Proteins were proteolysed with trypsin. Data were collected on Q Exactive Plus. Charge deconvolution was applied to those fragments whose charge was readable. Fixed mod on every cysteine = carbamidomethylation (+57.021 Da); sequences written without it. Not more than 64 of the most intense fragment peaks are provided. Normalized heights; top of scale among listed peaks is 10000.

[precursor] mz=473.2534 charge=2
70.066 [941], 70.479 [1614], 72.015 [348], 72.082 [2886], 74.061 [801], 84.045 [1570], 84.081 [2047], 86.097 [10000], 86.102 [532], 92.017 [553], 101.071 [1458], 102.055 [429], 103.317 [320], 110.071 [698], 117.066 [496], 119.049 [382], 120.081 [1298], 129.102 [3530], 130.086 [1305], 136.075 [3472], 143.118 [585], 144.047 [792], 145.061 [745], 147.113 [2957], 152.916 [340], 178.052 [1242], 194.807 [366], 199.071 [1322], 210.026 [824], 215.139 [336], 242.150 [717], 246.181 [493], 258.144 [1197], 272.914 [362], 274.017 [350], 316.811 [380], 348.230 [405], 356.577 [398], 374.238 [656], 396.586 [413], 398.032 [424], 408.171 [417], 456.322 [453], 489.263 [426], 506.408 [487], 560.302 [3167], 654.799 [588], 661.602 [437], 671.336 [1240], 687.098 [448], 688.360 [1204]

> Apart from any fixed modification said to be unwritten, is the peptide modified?
Nope.

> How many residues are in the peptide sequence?
The peptide has 10 residues.

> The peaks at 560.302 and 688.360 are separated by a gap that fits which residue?
A difference of 128.058 is observed; it matches glutamine (Q), residue mass 128.059.

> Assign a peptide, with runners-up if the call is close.
SGLQADGAVK (0.99)

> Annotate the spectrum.
y1 at 147.113, y2 at 246.181, y4 at 374.238, y5 at 489.263, y6 at 560.302, y7 at 688.360, b2 at 145.061, b3 at 258.144, y1-H2O at 129.102, y1-NH3 at 130.086, y7-NH3 at 671.336, a2 at 117.066, LQ internal at 242.150, immonium V at 72.082, immonium Q-NH3 at 84.045, immonium K-NH3 at 84.081, immonium L/I at 86.097, immonium Q at 101.071

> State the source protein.
Molecular chaperone HtpG (SAMN05444388_103243, A0A1M5KWR6), residues 339 to 348 (shared; other genes: 1).